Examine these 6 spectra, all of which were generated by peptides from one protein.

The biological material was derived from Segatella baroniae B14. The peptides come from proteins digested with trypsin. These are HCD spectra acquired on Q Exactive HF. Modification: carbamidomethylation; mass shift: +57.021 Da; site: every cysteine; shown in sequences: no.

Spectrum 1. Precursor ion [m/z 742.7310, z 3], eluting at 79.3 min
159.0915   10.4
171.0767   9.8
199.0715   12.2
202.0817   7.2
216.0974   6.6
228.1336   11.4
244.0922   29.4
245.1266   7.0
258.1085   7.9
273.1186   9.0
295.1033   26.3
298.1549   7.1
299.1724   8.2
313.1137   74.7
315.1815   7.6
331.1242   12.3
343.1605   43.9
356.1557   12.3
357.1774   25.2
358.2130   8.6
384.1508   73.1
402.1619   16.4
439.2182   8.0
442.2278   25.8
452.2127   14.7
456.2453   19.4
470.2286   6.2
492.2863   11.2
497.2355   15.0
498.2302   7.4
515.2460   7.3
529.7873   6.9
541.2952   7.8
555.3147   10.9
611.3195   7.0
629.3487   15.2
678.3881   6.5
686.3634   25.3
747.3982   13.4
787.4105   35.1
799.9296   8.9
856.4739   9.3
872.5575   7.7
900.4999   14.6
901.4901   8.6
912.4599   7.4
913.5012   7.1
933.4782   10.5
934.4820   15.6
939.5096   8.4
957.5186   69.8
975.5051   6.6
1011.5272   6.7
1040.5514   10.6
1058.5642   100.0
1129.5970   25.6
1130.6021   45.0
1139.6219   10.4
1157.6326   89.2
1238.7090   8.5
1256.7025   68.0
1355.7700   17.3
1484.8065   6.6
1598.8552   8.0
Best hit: ESNALINEVVVTGLTGHTLMK - 99%
Fragment assignments: {"492.29": "y4", "629.35": "y5", "686.36": "y6", "787.41": "y7", "900.50": "y8", "957.52": "y9", "1058.56": "y10", "529.79": "y10++", "1157.63": "y11", "1256.70": "y12", "1355.77": "y13", "678.39": "y13++", "1484.81": "y14", "1598.86": "y15", "799.93": "y15++", "856.47": "y16++", "331.12": "b3", "402.16": "b4", "515.25": "b5", "939.51": "y9-H2O", "1139.62": "y11-H2O", "199.07": "b2-H2O", "313.11": "b3-H2O", "384.15": "b4-H2O", "497.24": "b5-H2O", "202.08": "int. SN", "216.10": "int. NE-CO", "228.13": "int. IN", "244.09": "int. NE", "273.12": "int. SNA", "299.17": "int. NAL", "343.16": "int. NEV", "357.18": "int. INE", "442.23": "int. NEVV", "456.25": "int. INEV"}

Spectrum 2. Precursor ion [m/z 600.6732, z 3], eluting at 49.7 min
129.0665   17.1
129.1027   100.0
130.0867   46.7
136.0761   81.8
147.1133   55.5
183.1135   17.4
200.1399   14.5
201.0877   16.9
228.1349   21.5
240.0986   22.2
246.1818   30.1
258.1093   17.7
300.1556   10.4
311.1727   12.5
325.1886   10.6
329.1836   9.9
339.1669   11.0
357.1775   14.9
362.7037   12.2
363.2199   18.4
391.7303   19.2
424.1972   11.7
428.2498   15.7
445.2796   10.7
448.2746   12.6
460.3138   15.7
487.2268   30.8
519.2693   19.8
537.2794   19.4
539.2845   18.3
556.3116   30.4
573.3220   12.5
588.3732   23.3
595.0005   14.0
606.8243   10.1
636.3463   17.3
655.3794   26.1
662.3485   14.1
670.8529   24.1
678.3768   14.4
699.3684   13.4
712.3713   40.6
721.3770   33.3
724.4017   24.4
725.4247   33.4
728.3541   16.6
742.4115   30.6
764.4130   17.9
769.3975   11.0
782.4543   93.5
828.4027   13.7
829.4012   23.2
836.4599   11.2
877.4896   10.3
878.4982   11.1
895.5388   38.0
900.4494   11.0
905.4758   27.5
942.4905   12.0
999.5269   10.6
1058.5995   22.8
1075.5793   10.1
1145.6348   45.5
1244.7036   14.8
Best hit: KAEVQVSYLGHQTIVK - 99%
Fragment assignments: {"147.11": "y1", "246.18": "y2", "460.31": "y4", "588.37": "y5", "363.22": "y6++", "782.45": "y7", "391.73": "y7++", "895.54": "y8", "448.27": "y8++", "1058.60": "y9", "1145.63": "y10", "573.32": "y10++", "1244.70": "y11", "836.46": "y15++", "200.14": "b2", "329.18": "b3", "428.25": "b4", "556.31": "b5", "655.38": "b6", "742.41": "b7", "905.48": "b8", "1075.58": "b10", "606.82": "b11++", "670.85": "b12++", "721.38": "b13++", "129.10": "y1-H2O", "130.09": "y1-NH3", "678.38": "y12-NH3++", "183.11": "b2-NH3", "311.17": "b3-H2O", "539.28": "b5-NH3", "724.40": "b7-H2O", "362.70": "b7-H2O++", "712.37": "b13-H2O++", "595.00": "precursor-NH3+++", "201.09": "int. AE", "228.13": "int. VQ", "300.16": "int. AEV", "339.17": "int. EVQ-H2O", "357.18": "int. EVQ", "424.20": "int. GHQT", "136.08": "imm Y"}

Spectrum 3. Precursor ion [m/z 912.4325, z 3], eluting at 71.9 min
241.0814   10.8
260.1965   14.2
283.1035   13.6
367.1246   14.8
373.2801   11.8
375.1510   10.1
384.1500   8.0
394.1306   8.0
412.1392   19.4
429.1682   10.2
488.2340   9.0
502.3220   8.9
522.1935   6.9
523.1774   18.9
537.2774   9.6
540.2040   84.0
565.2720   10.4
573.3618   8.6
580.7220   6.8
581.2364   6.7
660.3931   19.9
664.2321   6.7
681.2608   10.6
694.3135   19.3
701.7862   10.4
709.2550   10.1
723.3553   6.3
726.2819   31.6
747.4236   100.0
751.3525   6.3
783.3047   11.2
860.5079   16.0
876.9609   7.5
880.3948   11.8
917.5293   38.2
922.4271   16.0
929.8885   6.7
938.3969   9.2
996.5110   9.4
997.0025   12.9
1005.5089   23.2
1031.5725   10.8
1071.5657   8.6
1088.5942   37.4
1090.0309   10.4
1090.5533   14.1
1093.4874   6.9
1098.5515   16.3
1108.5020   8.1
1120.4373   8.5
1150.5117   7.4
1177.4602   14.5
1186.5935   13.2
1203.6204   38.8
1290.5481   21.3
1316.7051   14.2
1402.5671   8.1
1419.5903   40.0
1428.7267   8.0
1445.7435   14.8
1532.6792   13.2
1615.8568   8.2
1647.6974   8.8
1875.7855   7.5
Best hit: [Gln->pyro-Glu]-QEGNQWGAEHGIEIDGNGISSAEILK - 99%
Fragment assignments: {"260.20": "y2", "373.28": "y3", "502.32": "y4", "573.36": "y5", "660.39": "y6", "747.42": "y7", "860.51": "y8", "917.53": "y9", "1031.57": "y10", "1088.59": "y11", "1203.62": "y12", "1316.71": "y13", "1445.74": "y14", "1615.86": "y16", "876.96": "y17++", "1005.51": "y20++", "1098.55": "y21++", "241.08": "b2", "540.20": "b5", "726.28": "b6", "783.30": "b7", "1120.44": "b10", "1177.46": "b11", "1290.55": "b12", "1419.59": "b13", "1532.68": "b14", "1647.70": "b15", "1875.79": "b18", "938.40": "b18++", "1071.57": "y11-NH3", "1186.59": "y12-NH3", "1428.73": "y14-NH3", "996.51": "y20-H2O++", "997.00": "y20-NH3++", "1090.03": "y21-NH3++", "394.13": "b4-H2O", "522.19": "b5-H2O", "523.18": "b5-NH3", "709.26": "b6-NH3", "580.72": "b11-NH3++", "1402.57": "b13-NH3", "701.79": "b13-NH3++", "929.89": "b18-NH3++", "375.15": "int. SSAE"}

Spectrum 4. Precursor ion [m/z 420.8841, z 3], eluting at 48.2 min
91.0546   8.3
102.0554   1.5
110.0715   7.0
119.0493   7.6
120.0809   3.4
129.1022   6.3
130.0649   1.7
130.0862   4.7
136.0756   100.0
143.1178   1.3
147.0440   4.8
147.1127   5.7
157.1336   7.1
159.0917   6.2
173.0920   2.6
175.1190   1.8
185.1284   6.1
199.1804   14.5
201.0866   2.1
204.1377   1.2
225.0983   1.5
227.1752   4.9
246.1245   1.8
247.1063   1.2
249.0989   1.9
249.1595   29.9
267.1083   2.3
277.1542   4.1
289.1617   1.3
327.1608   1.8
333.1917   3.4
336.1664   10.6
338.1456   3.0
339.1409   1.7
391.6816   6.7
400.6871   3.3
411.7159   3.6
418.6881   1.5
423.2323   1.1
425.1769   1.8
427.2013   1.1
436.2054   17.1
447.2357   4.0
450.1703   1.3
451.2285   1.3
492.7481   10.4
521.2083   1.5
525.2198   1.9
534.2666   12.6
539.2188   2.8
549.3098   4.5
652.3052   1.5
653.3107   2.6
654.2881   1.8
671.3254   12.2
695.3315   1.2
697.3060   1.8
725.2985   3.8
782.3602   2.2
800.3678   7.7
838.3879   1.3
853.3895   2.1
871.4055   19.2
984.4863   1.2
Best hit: YLIAEHSNWK - 99%
Fragment assignments: {"147.11": "y1", "333.19": "y2", "447.24": "y3", "534.27": "y4", "671.33": "y5", "336.17": "y5++", "800.37": "y6", "400.69": "y6++", "871.41": "y7", "436.21": "y7++", "984.49": "y8", "492.75": "y8++", "277.15": "b2", "129.10": "y1-H2O", "130.09": "y1-NH3", "653.31": "y5-H2O", "327.16": "y5-H2O++", "782.36": "y6-H2O", "391.68": "y6-H2O++", "853.39": "y7-H2O", "427.20": "y7-H2O++", "249.16": "a2", "157.13": "int. IA-CO", "173.09": "int. AE-CO", "185.13": "int. IA", "199.18": "int. LI-CO", "201.09": "int. AE", "225.10": "int. HS", "227.18": "int. LI", "249.10": "int. EH-H2O", "267.11": "int. EH", "338.15": "int. AEH", "339.14": "int. HSN", "425.18": "int. AEHS", "451.23": "int. IAEH", "525.22": "int. HSNW", "102.06": "imm E", "110.07": "imm H", "136.08": "imm Y", "159.09": "imm W"}

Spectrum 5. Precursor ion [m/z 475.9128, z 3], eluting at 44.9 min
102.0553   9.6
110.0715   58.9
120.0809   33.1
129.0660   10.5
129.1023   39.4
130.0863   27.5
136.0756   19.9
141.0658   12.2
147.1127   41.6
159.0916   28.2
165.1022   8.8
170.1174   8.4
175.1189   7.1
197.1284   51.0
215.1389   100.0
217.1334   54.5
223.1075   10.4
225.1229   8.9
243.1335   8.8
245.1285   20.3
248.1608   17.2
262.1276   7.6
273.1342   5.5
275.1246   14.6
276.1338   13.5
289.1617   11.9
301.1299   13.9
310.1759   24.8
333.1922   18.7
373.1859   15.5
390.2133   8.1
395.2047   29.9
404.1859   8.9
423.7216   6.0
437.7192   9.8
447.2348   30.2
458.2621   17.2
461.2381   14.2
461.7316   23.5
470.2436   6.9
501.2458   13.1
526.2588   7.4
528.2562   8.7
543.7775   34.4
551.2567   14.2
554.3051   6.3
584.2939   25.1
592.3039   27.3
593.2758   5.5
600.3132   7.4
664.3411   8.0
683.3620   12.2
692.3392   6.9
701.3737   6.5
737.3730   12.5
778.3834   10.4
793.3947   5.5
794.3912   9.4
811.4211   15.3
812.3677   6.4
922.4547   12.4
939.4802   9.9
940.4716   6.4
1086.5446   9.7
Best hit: ELPFQQVHHYK - 99%
Fragment assignments: {"147.11": "y1", "310.18": "y2", "447.23": "y3", "584.29": "y4", "683.36": "y5", "811.42": "y6", "939.48": "y7", "470.24": "y7++", "1086.54": "y8", "543.78": "y8++", "592.30": "y9++", "395.20": "y9+++", "243.13": "b2", "129.10": "y1-H2O", "130.09": "y1-NH3", "794.39": "y6-NH3", "922.45": "y7-NH3", "461.73": "y7-NH3++", "225.12": "b2-H2O", "102.06": "a1", "215.14": "a2", "217.13": "int. PF-CO", "245.13": "int. PF", "273.13": "int. HY-CO", "275.12": "int. HH", "276.13": "int. FQ", "301.13": "int. HY", "373.19": "int. PFQ", "501.25": "int. PFQQ", "600.31": "int. PFQQV", "737.37": "int. PFQQVH", "110.07": "imm H", "120.08": "imm F", "136.08": "imm Y"}
Likely also present: ATNLFDNR, 2+, precursor 475.74. Ions: y1 175.12, y2 289.16, y3 404.19, y4 551.26, y5 664.34, y6 778.38

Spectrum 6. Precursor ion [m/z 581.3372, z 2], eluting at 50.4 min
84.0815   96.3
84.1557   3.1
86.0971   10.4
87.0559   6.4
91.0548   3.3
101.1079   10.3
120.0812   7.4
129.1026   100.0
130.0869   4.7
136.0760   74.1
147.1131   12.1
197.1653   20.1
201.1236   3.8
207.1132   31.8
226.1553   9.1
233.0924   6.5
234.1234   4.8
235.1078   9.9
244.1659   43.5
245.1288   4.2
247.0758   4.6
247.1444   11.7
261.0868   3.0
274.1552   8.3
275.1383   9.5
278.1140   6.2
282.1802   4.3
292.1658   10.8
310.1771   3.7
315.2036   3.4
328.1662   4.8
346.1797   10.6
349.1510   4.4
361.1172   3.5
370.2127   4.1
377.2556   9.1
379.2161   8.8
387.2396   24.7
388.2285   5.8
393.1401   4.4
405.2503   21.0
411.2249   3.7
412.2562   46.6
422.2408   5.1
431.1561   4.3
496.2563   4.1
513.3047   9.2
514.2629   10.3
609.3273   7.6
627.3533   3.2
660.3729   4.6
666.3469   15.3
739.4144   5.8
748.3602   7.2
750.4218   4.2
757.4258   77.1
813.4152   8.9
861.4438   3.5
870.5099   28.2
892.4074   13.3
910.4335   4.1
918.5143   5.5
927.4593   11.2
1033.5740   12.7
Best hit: KYLPFTPAPK - 99%
Fragment assignments: {"147.11": "y1", "244.17": "y2", "315.20": "y3", "412.26": "y4", "513.30": "y5", "660.37": "y6", "757.43": "y7", "379.22": "y7++", "870.51": "y8", "1033.57": "y9", "292.17": "b2", "405.25": "b3", "750.42": "b6", "918.51": "b8", "129.10": "y1-H2O", "130.09": "y1-NH3", "226.16": "y2-H2O", "739.41": "y7-H2O", "370.21": "y7-H2O++", "274.16": "b2-H2O", "275.14": "b2-NH3", "387.24": "b3-H2O", "101.11": "a1", "377.26": "a3", "245.13": "int. PF", "328.17": "int. PFT-H2O", "346.18": "int. PFT", "84.08": "imm K-NH3", "86.10": "imm L/I", "120.08": "imm F", "136.08": "imm Y"}
Likely also present: AYNFGPTTYK, 2+, precursor 581.28. Ions: b2 235.11, y2 310.18, b3 349.15, y3 411.22, y5 609.33, y6 666.35, y7 813.42, y8 927.46

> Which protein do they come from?
TonB-dependent receptor (PBR_1563, D8DTX7).

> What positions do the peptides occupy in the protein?
KAEVQVSYLGHQTIVK (72-87), ESNALINEVVVTGLTGHTLMK (103-123), QEGNQWGAEHGIEIDGNGISSAEILK (186-211), ELPFQQVHHYK (340-350), YLIAEHSNWK (400-409), KYLPFTPAPK (629-638).

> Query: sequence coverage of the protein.
94 of 756 residues, which is 12%.